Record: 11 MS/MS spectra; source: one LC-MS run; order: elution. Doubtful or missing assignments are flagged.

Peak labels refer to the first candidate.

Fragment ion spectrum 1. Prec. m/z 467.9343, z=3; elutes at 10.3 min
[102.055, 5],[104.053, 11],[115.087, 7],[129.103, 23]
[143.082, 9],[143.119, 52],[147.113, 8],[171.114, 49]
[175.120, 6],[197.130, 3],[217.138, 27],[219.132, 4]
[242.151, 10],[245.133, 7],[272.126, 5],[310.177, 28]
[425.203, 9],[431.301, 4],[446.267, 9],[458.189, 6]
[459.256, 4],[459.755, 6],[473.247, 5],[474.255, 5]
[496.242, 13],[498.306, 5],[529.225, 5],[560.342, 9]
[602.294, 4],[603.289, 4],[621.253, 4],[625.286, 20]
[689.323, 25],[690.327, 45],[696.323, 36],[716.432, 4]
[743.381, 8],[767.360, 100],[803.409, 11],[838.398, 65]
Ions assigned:
mz,ion
147.11,y1+
431.30,y4+
560.34,y5+
716.43,y7+
743.38,b7+
129.10,y1-H2O+
197.13,b2-CH4SO+
102.06,immonium E
104.05,immonium M
Top hit: M(+15.99)LKPAEGVEGVKK
Confidence in the match: 90%
Other candidates: none

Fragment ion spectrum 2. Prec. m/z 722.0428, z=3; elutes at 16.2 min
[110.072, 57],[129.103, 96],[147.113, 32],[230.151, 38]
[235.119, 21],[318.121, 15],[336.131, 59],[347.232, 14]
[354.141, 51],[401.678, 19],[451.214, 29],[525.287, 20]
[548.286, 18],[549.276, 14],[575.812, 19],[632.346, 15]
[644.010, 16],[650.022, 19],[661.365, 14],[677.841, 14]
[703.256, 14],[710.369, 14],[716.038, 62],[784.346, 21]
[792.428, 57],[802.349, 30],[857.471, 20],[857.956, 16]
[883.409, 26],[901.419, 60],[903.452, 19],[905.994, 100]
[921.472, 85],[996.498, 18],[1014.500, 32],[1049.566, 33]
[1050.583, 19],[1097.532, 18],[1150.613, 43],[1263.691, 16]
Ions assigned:
mz,ion
147.11,y1+
347.23,y3+
792.43,y7+
921.47,y8+
1049.57,y9+
525.29,y9++
1150.61,y10+
575.81,y10++
1263.69,y11+
632.35,y11++
857.47,y15++
905.99,y16++
354.14,b3+
802.35,b7+
401.68,b7++
901.42,b8+
451.21,b8++
1014.50,b9+
129.10,y1-H2O+
903.45,y8-H2O+
336.13,b3-H2O+
784.35,b7-H2O+
883.41,b8-H2O+
996.50,b9-H2O+
1097.53,b10-H2O+
549.28,b10-H2O++
677.84,b12-H2O++
716.04,precursor-H2O+++
230.15,int(TK)
235.12,int(HP)
548.29,int(PHDVV)
661.37,int(PHDVVI)
110.07,immonium H
Top hit: ESHPHDVVITKEAPNYSLK
Confidence in the match: 99%
Other candidates: none

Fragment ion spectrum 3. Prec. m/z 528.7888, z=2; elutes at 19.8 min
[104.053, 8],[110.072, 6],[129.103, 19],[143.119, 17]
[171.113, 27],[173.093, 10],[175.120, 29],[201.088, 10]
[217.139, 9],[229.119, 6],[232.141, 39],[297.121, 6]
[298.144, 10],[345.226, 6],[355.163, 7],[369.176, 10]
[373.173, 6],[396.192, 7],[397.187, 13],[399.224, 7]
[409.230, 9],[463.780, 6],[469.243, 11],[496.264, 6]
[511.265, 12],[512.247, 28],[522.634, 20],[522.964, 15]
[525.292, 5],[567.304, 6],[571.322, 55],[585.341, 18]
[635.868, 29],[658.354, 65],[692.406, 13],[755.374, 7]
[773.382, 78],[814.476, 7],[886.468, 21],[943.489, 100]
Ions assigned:
mz,ion
175.12,y1+
345.23,y3+
571.32,y5+
658.35,y6+
773.38,y7+
886.47,y8+
943.49,y9+
171.11,b2+
399.22,b4+
755.37,y7-H2O+
143.12,a2+
173.09,int(EA-CO)
201.09,int(EA)
229.12,int(LD)
373.17,int(GLDS)
Top hit: IGLDSPEAVR
Confidence in the match: 99%
Other candidates: none

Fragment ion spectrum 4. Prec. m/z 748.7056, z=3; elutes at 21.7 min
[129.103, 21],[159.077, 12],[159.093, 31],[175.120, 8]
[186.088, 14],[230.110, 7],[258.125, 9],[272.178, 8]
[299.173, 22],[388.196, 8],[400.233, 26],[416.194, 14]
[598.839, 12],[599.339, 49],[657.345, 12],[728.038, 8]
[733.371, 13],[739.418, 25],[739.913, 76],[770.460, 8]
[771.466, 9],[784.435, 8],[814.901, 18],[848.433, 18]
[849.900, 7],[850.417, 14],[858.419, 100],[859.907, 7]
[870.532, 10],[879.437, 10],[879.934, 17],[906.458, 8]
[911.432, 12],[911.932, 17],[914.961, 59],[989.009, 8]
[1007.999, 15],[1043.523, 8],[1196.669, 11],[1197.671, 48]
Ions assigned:
mz,ion
175.12,y1+
733.37,y13++
814.90,y14++
858.42,y15++
914.96,y16++
1008.00,y17++
1043.52,y18++
159.08,b2+
416.19,b4+
849.90,y15-NH3++
299.17,int(LGQ)
159.09,immonium W
Top hit: SAAWISYNGEHLGQGRENVR
Confidence in the match: 90%
Other candidates: none

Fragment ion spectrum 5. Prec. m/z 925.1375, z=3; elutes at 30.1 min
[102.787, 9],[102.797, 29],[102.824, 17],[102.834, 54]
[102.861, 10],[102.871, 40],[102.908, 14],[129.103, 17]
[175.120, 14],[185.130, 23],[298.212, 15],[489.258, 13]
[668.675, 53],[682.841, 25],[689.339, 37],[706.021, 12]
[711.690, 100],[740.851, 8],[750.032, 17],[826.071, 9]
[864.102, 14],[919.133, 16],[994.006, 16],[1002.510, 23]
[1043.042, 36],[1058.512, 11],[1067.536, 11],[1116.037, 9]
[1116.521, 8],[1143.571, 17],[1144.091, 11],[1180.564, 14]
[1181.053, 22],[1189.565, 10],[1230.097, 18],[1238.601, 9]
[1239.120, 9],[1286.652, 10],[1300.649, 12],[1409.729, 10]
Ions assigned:
mz,ion
175.12,y1+
489.26,y4+
689.34,y6+
682.84,y11++
1002.51,y17++
1238.60,y21++
826.07,y21+++
185.13,b2+
298.21,b3+
1409.73,b13+
1043.04,b18++
994.01,y17-NH3++
1058.51,y18-NH3++
1116.04,y19-NH3++
1180.56,y20-NH3++
1230.10,y21-NH3++
919.13,precursor-H2O+++
Top hit: IAIVEDEPGITRDRLYQDAEWAGR
Confidence in the match: 90%
Other candidates: none

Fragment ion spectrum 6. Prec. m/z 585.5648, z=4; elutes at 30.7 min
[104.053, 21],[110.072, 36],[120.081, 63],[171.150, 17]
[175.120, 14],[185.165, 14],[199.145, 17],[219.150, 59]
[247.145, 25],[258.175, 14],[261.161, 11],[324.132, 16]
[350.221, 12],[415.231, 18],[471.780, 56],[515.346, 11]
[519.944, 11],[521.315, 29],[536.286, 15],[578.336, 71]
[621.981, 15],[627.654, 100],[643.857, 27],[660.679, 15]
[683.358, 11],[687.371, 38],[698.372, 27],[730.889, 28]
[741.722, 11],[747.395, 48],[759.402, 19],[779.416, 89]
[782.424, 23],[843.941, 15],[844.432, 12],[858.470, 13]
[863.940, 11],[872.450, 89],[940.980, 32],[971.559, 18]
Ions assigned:
mz,ion
175.12,y1+
515.35,y4+
258.18,y4++
471.78,y8++
521.32,y9++
578.34,y10++
643.86,y11++
687.37,y12++
730.89,y13++
779.42,y14++
519.94,y14+++
843.94,y15++
872.45,y16++
940.98,y17++
627.65,y17+++
660.68,y18+++
698.37,y19+++
747.40,y20+++
247.15,b2+
782.42,b7+
863.94,y16-NH3++
219.15,a2+
261.16,int(FL)
324.13,int(HGE)
350.22,int(LVH)
104.05,immonium M
110.07,immonium H
120.08,immonium F
Top hit: VFLVHGEPSSMNVLAQDIARR
Confidence in the match: 99%
Other candidates: none

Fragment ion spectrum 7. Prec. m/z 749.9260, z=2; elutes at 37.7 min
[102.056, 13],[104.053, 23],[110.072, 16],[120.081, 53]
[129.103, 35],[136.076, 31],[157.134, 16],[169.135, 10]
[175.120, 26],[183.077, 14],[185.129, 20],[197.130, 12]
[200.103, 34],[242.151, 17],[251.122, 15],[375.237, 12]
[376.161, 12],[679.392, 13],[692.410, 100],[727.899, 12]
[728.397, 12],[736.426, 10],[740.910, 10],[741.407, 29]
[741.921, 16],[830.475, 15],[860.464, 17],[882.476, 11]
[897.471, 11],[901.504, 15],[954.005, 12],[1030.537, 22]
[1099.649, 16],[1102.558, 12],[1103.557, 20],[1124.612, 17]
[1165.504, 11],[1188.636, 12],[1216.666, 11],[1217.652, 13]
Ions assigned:
mz,ion
175.12,y1+
375.24,y3+
830.48,y8+
901.50,y9+
1099.65,y11+
692.41,y14++
1124.61,b12+
740.91,precursor-H2O++
741.41,precursor-NH3++
102.06,immonium E
Top hit: DAGRVVAGVLGELSR
Confidence in the match: 90%
Other candidates: none

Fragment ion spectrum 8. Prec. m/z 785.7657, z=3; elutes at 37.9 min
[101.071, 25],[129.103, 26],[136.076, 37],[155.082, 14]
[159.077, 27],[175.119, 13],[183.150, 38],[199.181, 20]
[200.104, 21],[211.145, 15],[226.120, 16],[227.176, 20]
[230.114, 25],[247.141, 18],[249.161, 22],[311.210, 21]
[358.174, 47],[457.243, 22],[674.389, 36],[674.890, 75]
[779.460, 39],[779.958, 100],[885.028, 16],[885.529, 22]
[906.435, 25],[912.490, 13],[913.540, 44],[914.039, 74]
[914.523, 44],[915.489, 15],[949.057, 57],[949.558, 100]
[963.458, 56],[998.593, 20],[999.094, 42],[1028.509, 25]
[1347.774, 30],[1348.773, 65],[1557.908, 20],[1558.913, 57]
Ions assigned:
mz,ion
175.12,y1+
906.44,y7+
963.46,y8+
915.49,y17++
227.18,b2+
199.18,a2+
136.08,immonium Y
Top hit: IIVAEAAKNALNALGPDNIYER
Confidence in the match: 60%
Other candidates: none

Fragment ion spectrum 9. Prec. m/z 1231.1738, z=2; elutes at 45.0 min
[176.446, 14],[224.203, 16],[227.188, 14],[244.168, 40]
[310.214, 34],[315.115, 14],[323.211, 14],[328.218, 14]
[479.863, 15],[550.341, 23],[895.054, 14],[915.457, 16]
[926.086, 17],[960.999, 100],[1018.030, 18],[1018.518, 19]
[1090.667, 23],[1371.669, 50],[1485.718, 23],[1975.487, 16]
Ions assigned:
mz,ion
244.17,y2+
915.46,y7+
1371.67,y11+
1485.72,y12+
961.00,y16++
1018.03,y17++
328.22,b3+
1090.67,b10+
310.21,b3-H2O+
323.21,int(PPK)
550.34,int(PPKIN)
Top hit: ITLVNPPKINPPFDEFFFTPK
Confidence in the match: 90%
Other candidates: none

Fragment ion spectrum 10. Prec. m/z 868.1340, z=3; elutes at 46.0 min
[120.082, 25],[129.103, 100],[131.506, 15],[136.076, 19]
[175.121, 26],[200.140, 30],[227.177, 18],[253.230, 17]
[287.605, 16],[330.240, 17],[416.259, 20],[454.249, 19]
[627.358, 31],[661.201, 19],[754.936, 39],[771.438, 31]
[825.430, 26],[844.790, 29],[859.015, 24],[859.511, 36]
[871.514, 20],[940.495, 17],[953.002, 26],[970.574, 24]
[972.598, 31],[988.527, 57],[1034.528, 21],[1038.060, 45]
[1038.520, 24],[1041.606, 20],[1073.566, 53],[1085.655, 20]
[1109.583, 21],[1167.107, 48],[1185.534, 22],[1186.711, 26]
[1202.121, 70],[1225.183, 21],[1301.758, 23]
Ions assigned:
mz,ion
175.12,y1+
825.43,y14++
953.00,y17++
988.53,y18++
1038.06,y19++
1073.57,y20++
1202.12,y23++
200.14,b2+
627.36,b7+
120.08,immonium F
Top hit: AKAGEAVAAALAALEPFDERADFLR
Confidence in the match: 90%
Other candidates: none

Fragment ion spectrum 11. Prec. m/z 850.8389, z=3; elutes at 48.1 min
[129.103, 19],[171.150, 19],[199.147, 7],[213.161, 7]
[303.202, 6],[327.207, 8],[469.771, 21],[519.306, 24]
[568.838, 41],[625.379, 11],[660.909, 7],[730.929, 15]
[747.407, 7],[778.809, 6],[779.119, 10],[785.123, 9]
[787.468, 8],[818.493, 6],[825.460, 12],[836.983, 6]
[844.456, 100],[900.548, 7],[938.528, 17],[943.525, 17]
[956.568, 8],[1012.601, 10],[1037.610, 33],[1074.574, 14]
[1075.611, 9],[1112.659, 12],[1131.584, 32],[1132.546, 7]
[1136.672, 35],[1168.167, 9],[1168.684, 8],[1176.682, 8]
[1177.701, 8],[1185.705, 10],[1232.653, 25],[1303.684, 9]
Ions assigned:
mz,ion
303.20,y3+
787.47,y8+
900.55,y9+
1185.71,y12+
1012.60,y19++
1112.66,y21++
1176.68,y22++
199.15,b2+
327.21,b3+
129.10,y1-H2O+
1168.17,y22-NH3++
171.15,a2+
Top hit: VVQAEIENLKKLGVEIVTNAVVGK
Confidence in the match: 90%
Other candidates: none

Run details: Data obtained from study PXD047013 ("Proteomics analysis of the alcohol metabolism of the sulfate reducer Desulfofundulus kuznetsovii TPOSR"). The sample analysed here came from Desulfofundulus sp. TPOSR. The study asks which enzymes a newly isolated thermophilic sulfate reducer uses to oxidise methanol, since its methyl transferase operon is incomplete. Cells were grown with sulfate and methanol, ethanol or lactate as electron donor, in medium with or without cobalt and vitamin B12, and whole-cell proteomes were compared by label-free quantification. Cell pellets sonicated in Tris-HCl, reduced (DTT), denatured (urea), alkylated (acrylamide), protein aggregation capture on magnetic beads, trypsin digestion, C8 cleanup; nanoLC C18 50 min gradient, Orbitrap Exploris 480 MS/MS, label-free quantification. The sample: strain: TPOSR (DSM 110707); genome: GCF_011393055.1; material: cells; treatment: lactate (20 mM) as electron donor; time: mid-exponential phase. The peptides result from digestion with trypsin. The instrument in this experiment was Orbitrap Exploris 480; ions were fragmented by HCD.